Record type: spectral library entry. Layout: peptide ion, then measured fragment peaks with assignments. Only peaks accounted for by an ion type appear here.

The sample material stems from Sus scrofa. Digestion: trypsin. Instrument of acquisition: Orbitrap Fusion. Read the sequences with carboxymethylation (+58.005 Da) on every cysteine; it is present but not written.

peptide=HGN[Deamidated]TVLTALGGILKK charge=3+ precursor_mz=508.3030
(129.102, 319) y1-H2O
(147.112, 174) y1
(201.124, 407) internal TV
(275.208, 194) y2
(353.681, 280) b7-H2O++
(364.755, 393) y7++
(389.199, 357) b8-H2O++
(411.165, 266) b4
(492.225, 240) b5-H2O
(510.230, 722) b5
(615.417, 999) y6
(623.312, 464) b6
(706.354, 289) b7-H2O
(728.503, 625) y7
(795.403, 479) b8
(799.548, 333) y8
Probability: 0.90

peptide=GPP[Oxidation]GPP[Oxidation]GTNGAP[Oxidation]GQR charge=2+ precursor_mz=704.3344
(127.088, 494) a2
(155.083, 324) b2
(171.078, 56) internal P[Oxidation]G
(175.121, 38) y1
(250.122, 68) b3-H2O
(268.133, 91) b3
(325.155, 125) b4
(360.203, 15) y3
(394.215, 15) a5
(422.209, 70) b5
(456.226, 42) y4-NH3
(473.253, 175) y4
(493.743, 45) y10++
(533.263, 14) y11-H2O++
(533.760, 18) y11-NH3++
(542.270, 623) y11++
(544.288, 15) y5
(570.779, 16) y12++
(592.282, 12) b7
(601.313, 103) y6
(627.305, 144) y13++
(675.319, 17) b8-H2O
(675.831, 307) y14++
(695.338, 54) precursor-H2O++
(695.831, 66) precursor-NH3++
(715.355, 59) y7
(816.402, 27) y8
(873.425, 65) y9
(917.416, 22) b11-H2O
(918.403, 25) b11-NH3
(935.431, 41) b11
(968.458, 21) y10-H2O
(969.449, 17) y10-NH3
(986.474, 253) y10
(1065.521, 12) y11-H2O
(1066.493, 22) y11-NH3
(1083.527, 289) y11
(1123.534, 16) y12-NH3
(1140.549, 311) y12
(1235.588, 22) y13-H2O
(1236.576, 55) y13-NH3
(1253.596, 999) y13
Probability: 0.90